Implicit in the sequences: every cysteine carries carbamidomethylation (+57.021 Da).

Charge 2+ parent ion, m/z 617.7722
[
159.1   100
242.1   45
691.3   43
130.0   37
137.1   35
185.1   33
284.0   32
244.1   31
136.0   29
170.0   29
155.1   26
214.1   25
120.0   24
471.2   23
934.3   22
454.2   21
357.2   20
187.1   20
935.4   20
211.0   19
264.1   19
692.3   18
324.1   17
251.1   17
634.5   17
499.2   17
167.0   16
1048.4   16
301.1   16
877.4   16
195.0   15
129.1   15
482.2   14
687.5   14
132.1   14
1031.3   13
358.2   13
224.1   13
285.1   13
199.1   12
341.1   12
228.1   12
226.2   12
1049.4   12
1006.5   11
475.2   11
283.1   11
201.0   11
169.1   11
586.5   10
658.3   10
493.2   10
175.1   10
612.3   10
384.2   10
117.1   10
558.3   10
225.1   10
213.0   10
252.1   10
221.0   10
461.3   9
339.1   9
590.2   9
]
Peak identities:
y2+ 242.1
y6+ 691.3
y1-H2O+ 137.1
b2-NH3+ 284.0
immonium Y 136.0
y1+ 155.1
y4+ 471.2
y8+ 934.3
y4-NH3+ 454.2
y3+ 357.2
y6+ iso1 692.3
y9+ 1048.4
b2+ 301.1
y7+ 877.4
y2-H2O+ 224.1
b3-NH3+ 341.1
y9+ iso1 1049.4
b2-H2O+ 283.1
Hits:
  WNGWGYNDSK(+8)	secure
Modified residues: a heavy SILAC label on K10
Calculated monoisotopic mass: 1233.5294 Da
Precursor error: +0.3 ppm
Share of listed intensity explained: 34%
Backbone bonds with an ion: 8 of 9
From protein: Alkyldihydroxyacetonephosphate synthase, peroxisomal (AGPS, O00116)
Organism: Homo sapiens
Precursor neutral mass: 1233.530 Da
Order not shown by the fragments: G5-Y6

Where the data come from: The sample originates from Homo sapiens. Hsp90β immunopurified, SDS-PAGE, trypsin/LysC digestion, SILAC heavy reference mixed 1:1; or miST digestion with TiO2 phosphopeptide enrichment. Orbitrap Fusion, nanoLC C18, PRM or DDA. Data were collected on Orbitrap Fusion. Fragment m/z values are accurate only to about 0.5.